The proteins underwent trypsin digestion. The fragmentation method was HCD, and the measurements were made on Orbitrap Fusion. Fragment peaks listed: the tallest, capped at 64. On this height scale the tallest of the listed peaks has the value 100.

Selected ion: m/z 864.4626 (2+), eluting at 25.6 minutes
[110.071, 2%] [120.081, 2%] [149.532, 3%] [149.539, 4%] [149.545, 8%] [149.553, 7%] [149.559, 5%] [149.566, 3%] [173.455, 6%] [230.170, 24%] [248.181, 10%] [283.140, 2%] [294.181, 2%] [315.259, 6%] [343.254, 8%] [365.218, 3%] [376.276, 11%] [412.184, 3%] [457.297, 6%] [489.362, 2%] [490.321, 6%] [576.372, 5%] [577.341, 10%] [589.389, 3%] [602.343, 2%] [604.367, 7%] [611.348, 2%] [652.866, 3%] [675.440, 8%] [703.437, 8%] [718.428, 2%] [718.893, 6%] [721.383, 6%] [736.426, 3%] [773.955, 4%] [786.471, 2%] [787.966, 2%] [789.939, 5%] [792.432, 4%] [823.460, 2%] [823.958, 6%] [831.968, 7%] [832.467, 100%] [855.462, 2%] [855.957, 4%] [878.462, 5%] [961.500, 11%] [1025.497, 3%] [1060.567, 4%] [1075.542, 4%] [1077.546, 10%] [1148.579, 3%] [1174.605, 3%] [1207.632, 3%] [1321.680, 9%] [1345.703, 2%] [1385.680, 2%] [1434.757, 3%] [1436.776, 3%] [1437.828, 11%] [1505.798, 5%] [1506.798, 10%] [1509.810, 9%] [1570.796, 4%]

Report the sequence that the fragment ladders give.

Given a precursor m/z of 864.4626 and a charge of 2+, the neutral mass equals 1726.911 Da.

Starting from water plus a proton (19.018), the y series reads from the C-terminus:
y1 376.276: +357.258 = K(+229.16)
y2 490.321: +114.045 = N
y3 589.389: +99.068 = V
y4 718.428: +129.039 = E
y5 878.462: +160.034 = C(+57.02)
y6 1025.497: +147.035 = M(+15.99)
y ion 1385.680: +360.183 = a gap that this step does not resolve
Remaining mass between the last y ion and MH+: 342.24 = L/I with the terminal +229.16

b series, reading in from the N-terminus, initial value a proton (1.007):
b1 343.254: +342.247 = L/I with the terminal +229.16
b2 457.297: +114.043 = N
b3 604.367: +147.070 = F
b4 703.437: +99.070 = V

The match is [TMT6plex]-INFVM[Oxidation]C[Carbamidomethyl]EVNK[TMT6plex] (calculated mass 1726.915 Da). Telling L from I takes more than these masses.

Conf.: 99%
Fragment matches: imm. F at 120.081, tag ion at 230.170, a1 at 315.259, b1 at 343.254, y1 at 376.276, b2 at 457.297, y2 at 490.321, a3 at 576.372, y3 at 589.389, b3 at 604.367, a4 at 675.440, b4 at 703.437, y4 at 718.428, b5-CH4SO at 786.471, b5-H2O at 832.467, precursor-H2O^2 at 855.462, precursor-NH3^2 at 855.957, y5 at 878.462, y6-CH4SO at 961.500, y6 at 1025.497, y7-CH4SO at 1060.567, b7-CH4SO at 1075.542, y8-CH4SO at 1207.632, y9-CH4SO at 1321.680, y9 at 1385.680